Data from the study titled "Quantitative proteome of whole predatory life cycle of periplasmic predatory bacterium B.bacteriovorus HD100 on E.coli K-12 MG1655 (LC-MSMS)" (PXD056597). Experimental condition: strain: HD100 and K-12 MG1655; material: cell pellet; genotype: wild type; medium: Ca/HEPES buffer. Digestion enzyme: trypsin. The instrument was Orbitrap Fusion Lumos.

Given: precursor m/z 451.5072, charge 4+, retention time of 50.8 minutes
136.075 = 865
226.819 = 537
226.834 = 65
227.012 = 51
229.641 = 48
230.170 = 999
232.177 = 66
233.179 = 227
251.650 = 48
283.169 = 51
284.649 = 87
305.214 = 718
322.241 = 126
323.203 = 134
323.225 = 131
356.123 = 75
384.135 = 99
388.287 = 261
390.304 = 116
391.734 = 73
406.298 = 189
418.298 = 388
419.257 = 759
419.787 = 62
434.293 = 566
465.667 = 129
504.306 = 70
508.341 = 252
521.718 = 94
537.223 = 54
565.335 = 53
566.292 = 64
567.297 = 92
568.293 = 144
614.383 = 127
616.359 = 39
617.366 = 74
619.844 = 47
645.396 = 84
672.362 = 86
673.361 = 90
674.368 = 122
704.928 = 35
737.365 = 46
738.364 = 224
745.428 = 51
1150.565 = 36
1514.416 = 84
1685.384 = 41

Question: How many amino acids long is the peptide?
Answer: Residues: 10.

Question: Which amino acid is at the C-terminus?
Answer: Lysine, K.

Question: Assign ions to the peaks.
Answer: 508.341 [y2], 645.396 [y3], 323.203 [y3(2+)], 391.734 [y4(2+)], 619.844 [y8(2+)], 418.298 [b1], 565.335 [b2], 434.293 [y1-17], 616.359 [b3-64], 390.304 [a1], 305.214 [whole tag]

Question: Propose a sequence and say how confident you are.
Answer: [TMTpro]-IM[Oxidation]DDLIHHGK[TMTpro] (confident)

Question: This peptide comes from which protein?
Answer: Potassium voltage-gated channel, shaker-related subfamily, beta member (Bd3502, Q6MHN8), residues 141 to 150.

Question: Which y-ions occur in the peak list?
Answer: y2, y3, y4 and y8.

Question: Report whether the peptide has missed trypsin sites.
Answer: Missed sites: 0.

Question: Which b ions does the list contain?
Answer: b1 and b2.